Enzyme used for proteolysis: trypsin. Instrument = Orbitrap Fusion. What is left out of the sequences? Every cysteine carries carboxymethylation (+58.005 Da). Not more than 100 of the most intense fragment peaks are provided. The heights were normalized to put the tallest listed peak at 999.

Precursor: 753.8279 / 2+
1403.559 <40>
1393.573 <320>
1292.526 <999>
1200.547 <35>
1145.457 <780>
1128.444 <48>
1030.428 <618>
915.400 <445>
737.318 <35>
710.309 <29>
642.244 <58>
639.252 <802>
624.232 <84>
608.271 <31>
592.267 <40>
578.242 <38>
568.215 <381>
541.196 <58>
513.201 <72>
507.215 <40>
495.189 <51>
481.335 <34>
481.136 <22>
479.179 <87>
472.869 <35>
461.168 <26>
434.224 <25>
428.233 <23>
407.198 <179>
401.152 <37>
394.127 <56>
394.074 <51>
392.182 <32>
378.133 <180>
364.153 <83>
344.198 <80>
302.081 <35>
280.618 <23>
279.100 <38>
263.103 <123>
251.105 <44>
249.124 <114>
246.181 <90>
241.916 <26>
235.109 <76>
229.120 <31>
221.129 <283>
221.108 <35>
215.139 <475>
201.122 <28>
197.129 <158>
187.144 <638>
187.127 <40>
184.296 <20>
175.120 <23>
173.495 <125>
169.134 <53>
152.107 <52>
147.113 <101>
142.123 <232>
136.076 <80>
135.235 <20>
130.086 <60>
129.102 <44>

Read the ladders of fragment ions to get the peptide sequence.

The precursor sits at m/z 753.8279 with charge 2+, so the neutral mass is 1505.641 Da.

From the C-terminus, the y series, with water plus one proton (19.018) as its origin:
y1 147.113: +128.095 = K
y2 246.181: +99.068 = V
y3 407.198: +161.017 = C(+58.01)
y4 568.215: +161.017 = C(+58.01)
y5 639.252: +71.037 = A
y7 915.400: +276.148 = possibly L/I + Y
y8 1030.428: +115.028 = D
y9 1145.457: +115.029 = D
y10 1292.526: +147.069 = F
y11 1393.573: +101.047 = T
Remainder from the last y ion to MH+: 113.08 = L/I

b series, read from the N-terminus, starting from a proton (1.007):
b2 215.139: +214.132 = possibly L/I + T
b 592.267: +377.128 = a gap that this step does not resolve

The steps fix LTFDD[276.148 Da]ACCVK, where a mass stands for residues that they leave open. L is written for L/I.

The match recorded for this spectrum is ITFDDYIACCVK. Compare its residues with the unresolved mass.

YI accounts for the 276.148 gap (calc. 276.147).
The whole peptide comes to 1505.642 Da, against 1505.641 measured.

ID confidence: 99%
Fragment annotation: 147.113 y1, 246.181 y2, 407.198 y3, 568.215 y4, 639.252 y5, 915.400 y7, 1030.428 y8, 1145.457 y9, 1292.526 y10, 1393.573 y11, 215.139 b2, 592.267 b5, 129.102 y1-H2O, 130.086 y1-NH3, 197.129 b2-H2O, 344.198 b3-H2O, 737.318 b6-H2O, 187.144 a2, 221.129 internal TF-CO, 235.109 internal FD-CO, 249.124 internal TF, 251.105 internal DY-CO, 263.103 internal FD, 279.100 internal DY, 364.153 internal TFD, 378.133 internal FDD, 392.182 internal DYI, 394.074 internal ACC, 394.127 internal DDY, 479.179 internal TFDD, 507.215 internal DDYI, 541.196 internal FDDY, 136.076 imm Y